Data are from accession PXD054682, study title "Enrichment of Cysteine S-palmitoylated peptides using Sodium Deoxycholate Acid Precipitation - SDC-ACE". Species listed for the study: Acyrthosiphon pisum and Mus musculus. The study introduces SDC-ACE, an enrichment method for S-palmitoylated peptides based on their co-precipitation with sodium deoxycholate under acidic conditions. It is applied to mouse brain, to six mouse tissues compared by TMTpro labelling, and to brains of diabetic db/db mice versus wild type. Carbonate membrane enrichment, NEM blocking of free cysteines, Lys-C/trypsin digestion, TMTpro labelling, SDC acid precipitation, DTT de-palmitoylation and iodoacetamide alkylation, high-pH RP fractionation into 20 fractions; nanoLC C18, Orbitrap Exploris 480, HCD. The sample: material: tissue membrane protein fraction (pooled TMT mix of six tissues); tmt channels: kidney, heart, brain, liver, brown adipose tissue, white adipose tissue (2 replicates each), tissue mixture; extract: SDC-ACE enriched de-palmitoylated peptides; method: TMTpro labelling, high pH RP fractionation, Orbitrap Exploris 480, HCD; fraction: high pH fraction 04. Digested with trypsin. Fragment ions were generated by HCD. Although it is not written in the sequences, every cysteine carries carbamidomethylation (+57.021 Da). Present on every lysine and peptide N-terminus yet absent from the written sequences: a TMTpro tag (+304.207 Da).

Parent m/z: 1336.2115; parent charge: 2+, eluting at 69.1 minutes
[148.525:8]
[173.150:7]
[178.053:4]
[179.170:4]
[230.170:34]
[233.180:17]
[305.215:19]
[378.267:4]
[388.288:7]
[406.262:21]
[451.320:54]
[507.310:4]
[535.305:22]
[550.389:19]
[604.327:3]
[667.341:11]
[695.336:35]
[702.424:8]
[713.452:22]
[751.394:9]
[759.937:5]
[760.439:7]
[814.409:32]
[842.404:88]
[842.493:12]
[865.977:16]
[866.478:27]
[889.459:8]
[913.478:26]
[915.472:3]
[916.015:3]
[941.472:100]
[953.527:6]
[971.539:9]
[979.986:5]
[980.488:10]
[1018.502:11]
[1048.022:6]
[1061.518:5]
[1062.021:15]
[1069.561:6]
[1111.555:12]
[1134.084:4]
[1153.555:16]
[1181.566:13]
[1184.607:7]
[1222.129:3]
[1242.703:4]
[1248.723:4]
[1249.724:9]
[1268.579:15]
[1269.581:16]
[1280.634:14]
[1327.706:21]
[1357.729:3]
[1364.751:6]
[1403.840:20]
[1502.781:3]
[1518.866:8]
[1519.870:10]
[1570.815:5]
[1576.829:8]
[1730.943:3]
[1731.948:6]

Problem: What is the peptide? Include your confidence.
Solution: TECFVPDDKEEYVK (prob. 99%)

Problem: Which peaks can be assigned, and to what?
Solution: 451.320 -> y1; 550.389 -> y2; 713.452 -> y3; 842.493 -> y4; 971.539 -> y5; 1403.840 -> y6; 1518.866 -> y7; 759.937 -> y7++; 1730.943 -> y9; 865.977 -> y9++; 406.262 -> b1; 535.305 -> b2; 695.336 -> b3; 842.404 -> b4; 941.472 -> b5; 1153.555 -> b7; 1268.579 -> b8; 915.472 -> b10++; 979.986 -> b11++; 1061.518 -> b12++; 953.527 -> y5-H2O; 378.267 -> a1; 507.310 -> a2; 667.341 -> a3; 814.409 -> a4; 913.478 -> a5; 1327.706 -> precursor-NH3++; 889.459 -> PDDKE internal; 1018.502 -> PDDKEE internal; 305.215 -> whole tag; 760.439 -> y7++ iso1; 866.478 -> y9++ iso1; 980.488 -> b11++ iso1; 1269.581 -> b8 iso1; 1519.870 -> y7 iso1; 1731.948 -> y9 iso1

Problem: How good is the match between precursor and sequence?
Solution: m/z (calc) = 1336.2089; error = +1.9 ppm.

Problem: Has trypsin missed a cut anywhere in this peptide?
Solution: The enzyme failed to cut after K9, giving a count of 1.

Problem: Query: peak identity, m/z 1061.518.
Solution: It is b12++ at m/z 1061.518: the first 12 residues (TECFVPDDKEEY), charge 2+.